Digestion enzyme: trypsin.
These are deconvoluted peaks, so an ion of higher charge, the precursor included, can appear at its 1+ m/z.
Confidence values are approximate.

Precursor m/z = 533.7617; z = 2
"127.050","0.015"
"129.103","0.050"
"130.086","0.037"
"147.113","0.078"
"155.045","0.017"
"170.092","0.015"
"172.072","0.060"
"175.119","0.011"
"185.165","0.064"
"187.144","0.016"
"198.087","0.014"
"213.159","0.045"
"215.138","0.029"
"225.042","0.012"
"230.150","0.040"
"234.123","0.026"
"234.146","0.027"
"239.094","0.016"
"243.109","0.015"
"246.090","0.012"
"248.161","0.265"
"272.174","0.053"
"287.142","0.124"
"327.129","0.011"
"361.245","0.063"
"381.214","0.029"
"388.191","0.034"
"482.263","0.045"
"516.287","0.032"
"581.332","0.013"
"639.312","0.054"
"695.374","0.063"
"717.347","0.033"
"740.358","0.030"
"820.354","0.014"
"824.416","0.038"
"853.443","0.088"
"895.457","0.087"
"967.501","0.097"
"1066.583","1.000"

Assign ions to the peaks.
147.11 -> y1, 234.15 -> y2, 381.21 -> y3, 482.26 -> y4, 581.33 -> y5, 695.37 -> y6, 824.42 -> y7, 895.46 -> y8, 172.07 -> b2, 243.11 -> b3, 129.10 -> y1-H2O, 130.09 -> y1-NH3, 155.05 -> b2-NH3

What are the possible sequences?
GNAENVTFSK - almost certain

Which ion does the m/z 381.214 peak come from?
The ion y3 accounts for m/z 381.214: the last 3 residues (FSK), charge 1+.

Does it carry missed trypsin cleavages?
None were missed.

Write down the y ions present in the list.
y1, y2, y3, y4, y5, y6, y7 and y8.

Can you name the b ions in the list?
b2 and b3.